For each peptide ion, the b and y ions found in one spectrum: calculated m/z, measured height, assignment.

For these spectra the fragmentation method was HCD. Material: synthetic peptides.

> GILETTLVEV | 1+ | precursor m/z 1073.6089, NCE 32
171.113 43 b(2)
247.129 9 y(2)
284.197 100 b(3)
346.197 14 y(3)
413.239 67 b(4)
514.287 32 b(5)
615.335 64 b(6)
728.419 20 b(7)

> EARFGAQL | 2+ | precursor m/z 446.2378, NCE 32
132.102 59 y(1)
260.160 4 y(2)
357.188 15 b(3)
504.257 4 b(4)
561.278 24 b(5)
632.315 100 b(6)
691.389 7 y(6)
760.374 55 b(7)

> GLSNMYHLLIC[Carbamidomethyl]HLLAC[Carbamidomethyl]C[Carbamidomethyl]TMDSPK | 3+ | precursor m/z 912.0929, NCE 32
147.113 16 y(1)
171.113 20 b(2)
244.166 61 y(2)
258.145 11 b(3)
331.198 55 y(3)
446.225 14 y(4)
503.228 11 b(5)
716.823 14 y(12)(2+)
720.350 46 b(12)(2+)
776.892 38 b(13)(2+)
796.838 11 y(13)(2+)
803.350 18 b(7)
833.434 18 b(14)(2+)
838.343 12 y(7)
853.380 9 y(14)(2+)
909.922 11 y(15)(2+)
916.435 32 b(8)
966.464 20 y(16)(2+)
998.374 45 y(8)
1029.519 34 b(9)
1034.994 23 y(17)(2+)
1069.411 80 y(9)
1116.525 25 y(18)(2+)
1142.603 20 b(10)
1182.046 11 y(19)(2+)
1182.495 100 y(10)
1295.579 30 y(11)
1302.633 36 b(11)
1432.638 11 y(12)

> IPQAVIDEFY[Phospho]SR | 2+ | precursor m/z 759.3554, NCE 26
175.119 1 y(1)
211.144 5 b(2)
262.151 1 y(2)
339.203 6 b(3)
410.240 11 b(4)
505.181 3 y(3)
509.308 19 b(5)
622.392 7 b(6)
652.249 6 y(4)
654.287 5 y(10)(2+)
702.813 100 y(11)(2+)
737.419 3 b(7)
781.292 6 y(5)
866.462 1 b(8)
896.319 23 y(6)
1009.403 33 y(7)
1108.471 16 y(8)
1179.508 16 y(9)
1307.567 3 y(10)
1404.620 1 y(11)

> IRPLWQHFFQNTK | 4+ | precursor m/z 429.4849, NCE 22
147.113 4 y(1)
240.668 4 b(4)(2+)
248.160 6 y(2)
270.192 25 b(2)
311.180 2 b(7)(3+)
333.708 26 b(5)(2+)
362.203 24 y(3)
367.245 8 b(3)
392.703 4 y(6)(2+)
412.537 11 y(9)(3+)
451.912 2 b(10)(3+)
461.233 22 y(7)(2+)
466.267 16 b(7)(2+)
480.329 75 b(4)
482.582 43 y(11)(3+)
490.262 14 y(4)
525.262 41 y(8)(2+)
534.616 100 y(12)(3+)
539.801 33 b(8)(2+)
613.335 29 b(9)(2+)
618.301 95 y(9)(2+)
637.330 15 y(5)
674.844 12 y(10)(2+)
677.364 7 b(10)(2+)
723.370 7 y(11)(2+)
784.399 17 y(6)
794.467 3 b(6)
921.458 9 y(7)